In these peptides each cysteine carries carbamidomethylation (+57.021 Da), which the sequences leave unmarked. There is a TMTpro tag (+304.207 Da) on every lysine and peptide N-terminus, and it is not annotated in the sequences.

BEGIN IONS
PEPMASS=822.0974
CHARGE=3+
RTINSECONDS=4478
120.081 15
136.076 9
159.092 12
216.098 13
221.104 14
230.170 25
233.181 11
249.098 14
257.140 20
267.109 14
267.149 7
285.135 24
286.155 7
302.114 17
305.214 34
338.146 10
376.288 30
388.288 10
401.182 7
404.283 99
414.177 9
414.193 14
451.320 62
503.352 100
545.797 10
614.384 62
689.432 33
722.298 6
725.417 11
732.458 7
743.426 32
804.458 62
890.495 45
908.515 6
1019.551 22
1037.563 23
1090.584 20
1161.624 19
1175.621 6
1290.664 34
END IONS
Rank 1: VVWDSQAAEHFFEYK
Match confidence: 99%
Modified residues: only the fixed ones
Molecular formula: C104[13C]14H168N22[15N]4O31
Calculated monoisotopic mass: 2463.2720 Da
Precursor error: -0.7 ppm
Intensity explained: 88%
Backbone bonds with an ion: 13 of 14
Source protein: Chitinase domain-containing protein 1 (Chid1, A0JPQ9)
Position in protein: 332-346
Precursor neutral mass: 2463.270 Da
Residues the ladder does not order: S5-Q6
Fragment matches: 451.320: y1 +K, 614.384: y2 +Y, 743.426: y3 +E, 890.495: y4 +F, 1037.563: y5 +F, 404.283: b1 +V, 503.352: b2 +V, 689.432: b3 +W, 804.458: b4 +D, 1019.551: b6 +SQ, 1090.584: b7 +A, 1161.624: b8 +A, 1290.664: b9 +E, 725.417: y3-H2O, 376.288: a1, 216.098: internal SQ, 249.098: internal EH-H2O, 257.140: internal HF-CO, 267.109: internal EH, 285.135: internal HF, 286.155: internal VW, 302.114: internal WD, 338.146: internal AEH, 401.182: internal VWD, 414.177: internal EHF, 120.081: imm(F), 136.076: imm(Y), 159.092: imm(W), 305.214: whole tag

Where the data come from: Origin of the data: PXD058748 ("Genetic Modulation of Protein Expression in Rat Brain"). Sample from Rattus norvegicus. Conditions of this sample: material: whole brain. Digestion: trypsin. Instrument: Orbitrap Fusion; fragmentation: HCD.